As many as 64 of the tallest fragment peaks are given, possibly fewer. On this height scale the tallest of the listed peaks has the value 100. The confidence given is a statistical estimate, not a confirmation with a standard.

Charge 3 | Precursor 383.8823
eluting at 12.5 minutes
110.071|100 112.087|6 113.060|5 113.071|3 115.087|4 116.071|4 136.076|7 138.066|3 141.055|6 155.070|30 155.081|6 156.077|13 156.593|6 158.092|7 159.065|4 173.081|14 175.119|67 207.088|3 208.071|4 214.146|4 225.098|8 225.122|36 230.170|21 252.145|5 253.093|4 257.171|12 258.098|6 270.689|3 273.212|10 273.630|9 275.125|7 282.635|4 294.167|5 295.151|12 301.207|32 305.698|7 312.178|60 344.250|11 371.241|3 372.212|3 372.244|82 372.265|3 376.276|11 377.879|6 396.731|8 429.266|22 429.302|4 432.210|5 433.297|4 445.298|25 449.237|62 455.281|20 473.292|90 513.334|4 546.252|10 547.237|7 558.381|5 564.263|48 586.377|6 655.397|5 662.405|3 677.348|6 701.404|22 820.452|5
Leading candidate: (tmt)-AATIN(deam)HHR
Conf.: 99%
Lower-ranked matches: none
Calculated monoisotopic mass: 1148.6253 Da
Share of listed intensity explained: 78%
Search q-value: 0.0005
Protein match: Long-chain fatty acid transport protein 2 (Slc27a2, O35488)
Protein's organism: Mus musculus
Marked peaks: 175.119 -> y1; 312.178 -> y2; 156.593 -> y2++; 449.237 -> y3; 225.122 -> y3++; 564.263 -> y4; 282.635 -> y4++; 677.348 -> y5; 301.207 -> b1; 372.244 -> b2; 473.292 -> b3; 586.377 -> b4; 701.404 -> b5; 158.092 -> y1-NH3; 294.167 -> y2-H2O; 295.151 -> y2-NH3; 432.210 -> y3-NH3; 546.252 -> y4-H2O; 547.237 -> y4-NH3; 455.281 -> b3-H2O; 820.452 -> b6-H2O; 273.212 -> a1; 344.250 -> a2; 445.298 -> a3; 558.381 -> a4; 377.879 -> p-H2O+++; 225.098 -> internal N(deam)H-CO; 253.093 -> internal N(deam)H; 275.125 -> internal HH; 110.071 -> immonium H; 112.087 -> immonium R-NH3; 230.170 -> whole tag

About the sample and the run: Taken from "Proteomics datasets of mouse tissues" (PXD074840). Taxonomy: Mus musculus. Tissue-resolved proteome and N-glycoproteome atlas of adult male and female C57BL/6N mice across many tissues. Each tissue was analysed as a TMT 11-plex set of five males and five females plus a pooled reference. The sample: strain: C57BL/6N; sex: male and female mixed in TMT set. Digestion of the proteins employed trypsin. Fragmentation by HCD; spectra measured on Orbitrap Exploris 240.